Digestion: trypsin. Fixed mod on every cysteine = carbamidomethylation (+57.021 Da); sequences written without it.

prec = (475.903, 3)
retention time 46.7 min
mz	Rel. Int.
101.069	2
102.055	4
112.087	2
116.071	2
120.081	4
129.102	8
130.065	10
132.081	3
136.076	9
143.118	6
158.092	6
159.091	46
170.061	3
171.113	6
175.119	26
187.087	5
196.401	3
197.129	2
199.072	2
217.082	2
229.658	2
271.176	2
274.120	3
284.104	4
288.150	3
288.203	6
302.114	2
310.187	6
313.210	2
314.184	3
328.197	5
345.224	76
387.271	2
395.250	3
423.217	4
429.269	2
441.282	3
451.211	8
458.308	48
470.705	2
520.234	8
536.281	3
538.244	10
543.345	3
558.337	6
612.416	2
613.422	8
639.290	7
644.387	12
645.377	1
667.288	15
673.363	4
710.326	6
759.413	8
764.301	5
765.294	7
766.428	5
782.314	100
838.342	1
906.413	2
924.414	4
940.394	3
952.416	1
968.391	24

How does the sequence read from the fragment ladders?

Converting the precursor at m/z 475.903 (3+) to neutral mass gives 1424.687 Da.

The y series is read from the C-terminus and starts from water plus a proton (19.018):
y1 175.119: +156.101 = R
y2 288.203: +113.084 = L/I
y3 345.224: +57.021 = G
y4 458.308: +113.084 = L/I
y5 644.387: +186.079 = W
y6 759.413: +115.026 = D
Gap from the last y ion to MH+: 666.28 = residues not identified by this step

We read the b series from the N-terminus, starting from a proton (1.007):
b2 288.150: +287.143 = possibly M + R, or T + W (order not shown)
b3 451.211: +163.061 = Y
b4 538.244: +87.033 = S
b5 667.288: +129.044 = E
b6 782.314: +115.026 = D
b7 968.391: +186.077 = W

What the steps support is [287.143]YSEDWLGLR; they leave the rest open. Mass does not tell L from I, so L stands for either.

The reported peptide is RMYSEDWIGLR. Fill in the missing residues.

287.143: RM, 287.142 by calculation
Whole peptide: calculated 1424.687 Da, measured 1424.687.

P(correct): 99%
Annotation:
E immonium 102.055
R-NH3 immonium 112.087
Y immonium 136.076
int(IG-CO) 143.118
y1-NH3 158.092
W immonium 159.091
int(IG) 171.113
y1 175.119
int(SE-H2O) 199.072
int(SE) 217.082
y4++ 229.658
y2-NH3 271.176
int(DW-CO) 274.120
b2 288.150
y2 288.203
int(DW) 302.114
y5-NH3++ 314.184
y3-NH3 328.197
y3 345.224
a3 423.217
y4-NH3 441.282
b3 451.211
y4 458.308
b4-H2O 520.234
b4 538.244
a5 639.290
y5 644.387
b5 667.288
y6 759.413
b6-H2O 764.301
b6-NH3 765.294
b6 782.314
a7 940.394
b7 968.391